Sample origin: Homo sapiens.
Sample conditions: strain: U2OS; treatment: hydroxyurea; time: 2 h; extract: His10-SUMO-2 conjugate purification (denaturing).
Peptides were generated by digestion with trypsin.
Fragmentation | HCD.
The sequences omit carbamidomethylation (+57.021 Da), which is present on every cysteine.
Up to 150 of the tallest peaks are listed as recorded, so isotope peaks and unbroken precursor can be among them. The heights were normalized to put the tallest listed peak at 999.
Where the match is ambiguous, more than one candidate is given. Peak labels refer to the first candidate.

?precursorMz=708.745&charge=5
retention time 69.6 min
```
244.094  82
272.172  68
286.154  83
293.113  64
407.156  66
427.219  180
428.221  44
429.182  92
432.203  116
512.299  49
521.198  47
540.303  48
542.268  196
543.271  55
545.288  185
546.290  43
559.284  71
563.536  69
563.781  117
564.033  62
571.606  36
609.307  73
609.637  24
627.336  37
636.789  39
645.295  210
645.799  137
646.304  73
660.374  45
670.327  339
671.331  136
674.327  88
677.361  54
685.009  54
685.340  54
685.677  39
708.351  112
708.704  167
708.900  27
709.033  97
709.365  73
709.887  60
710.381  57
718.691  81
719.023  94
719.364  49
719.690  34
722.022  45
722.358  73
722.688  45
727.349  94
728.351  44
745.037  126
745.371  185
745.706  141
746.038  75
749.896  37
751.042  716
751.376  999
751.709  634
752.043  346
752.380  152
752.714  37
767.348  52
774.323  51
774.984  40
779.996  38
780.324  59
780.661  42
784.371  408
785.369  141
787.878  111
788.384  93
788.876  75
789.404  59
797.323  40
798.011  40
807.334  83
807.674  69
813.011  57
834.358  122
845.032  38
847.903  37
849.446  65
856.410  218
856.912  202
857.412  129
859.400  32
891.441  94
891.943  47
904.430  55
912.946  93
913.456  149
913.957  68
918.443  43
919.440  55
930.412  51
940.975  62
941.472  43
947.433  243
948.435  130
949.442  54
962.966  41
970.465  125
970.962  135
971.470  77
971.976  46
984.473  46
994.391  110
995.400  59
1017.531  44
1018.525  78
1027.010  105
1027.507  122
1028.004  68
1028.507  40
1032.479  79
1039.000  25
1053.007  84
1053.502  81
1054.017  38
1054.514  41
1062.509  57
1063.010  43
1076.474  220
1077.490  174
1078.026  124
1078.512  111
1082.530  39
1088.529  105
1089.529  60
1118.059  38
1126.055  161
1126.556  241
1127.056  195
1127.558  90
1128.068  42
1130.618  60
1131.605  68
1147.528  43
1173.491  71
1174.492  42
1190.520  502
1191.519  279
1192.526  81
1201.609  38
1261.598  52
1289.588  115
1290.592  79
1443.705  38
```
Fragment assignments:
- 1088.529: y8
- 1201.609: y9
- 1443.705: y11
- 722.358: y11^2+
- 787.878: y12^2+
- 856.410: y13^2+
- 912.946: y14^2+
- 970.465: y15^2+
- 1027.010: y16^2+
- 685.009: y16^3+
- 718.691: y17^3+
- 1126.055: y18^2+
- 751.042: y18^3+
- 919.440: y22^3+
- 429.182: b3
- 542.268: b4
- 670.327: b5
- 727.349: b6
- 784.371: b7
- 947.433: b8
- 1076.474: b9
- 1190.520: b10
- 1289.588: b11
- 645.295: b11^2+
- 847.903: y13-NH3^2+
- 904.430: y14-NH3^2+
- 767.348: b7-NH3
- 930.412: b8-NH3
- 1173.491: b10-NH3
- 636.789: b11-NH3^2+
- 1261.598: a11
- 244.094: int(EN)
- 293.113: int(YE)
- 407.156: int(YEN)
- 427.219: int(PTID)
- 540.303: int(PTIDI)
- 677.361: int(PTIDIH)
- 428.221: int(PTID) iso1
- 543.271: b4 iso1
- 645.799: b11^2+ iso1
- 646.304: b11^2+ iso2
- 671.331: b5 iso1
- 685.340: y16^3+ iso1
- 685.677: y16^3+ iso2
- 719.023: y17^3+ iso1
- 719.364: y17^3+ iso2
- 728.351: b6 iso1
- 751.376: y18^3+ iso1
- 751.709: y18^3+ iso2
- 752.043: y18^3+ iso3
- 785.369: b7 iso1
- 788.384: y12^2+ iso1
- 856.912: y13^2+ iso1
- 857.412: y13^2+ iso2
- 913.456: y14^2+ iso1
- 913.957: y14^2+ iso2
- 948.435: b8 iso1
- 949.442: b8 iso2
- 970.962: y15^2+ iso1
- 971.470: y15^2+ iso2
- 971.976: y15^2+ iso3
- 1027.507: y16^2+ iso1
- 1028.004: y16^2+ iso2
- 1028.507: y16^2+ iso3
- 1089.529: y8 iso1
- 1126.556: y18^2+ iso1
- 1127.056: y18^2+ iso2
- 1127.558: y18^2+ iso3
- 1174.492: b10-NH3 iso1
- 1191.519: b10 iso1
- 1192.526: b10 iso2
- 1290.592: b11 iso1
Rank 1: [+43.0058]-DNRIQGGYENVPTIDIHMNQIGFEREWHK
Match confidence: very strong
Mods: carbamylation on the N-terminus
Monoisotopic mass: 3538.6800 Da
Protein: Procollagen-lysine,2-oxoglutarate 5-dioxygenase 1 (PLOD1, Q02809)
Location: 586-614
Observed mass: 3538.689 Da
Residues the ladder does not order: D1-R3, N19-Q20, G22-K29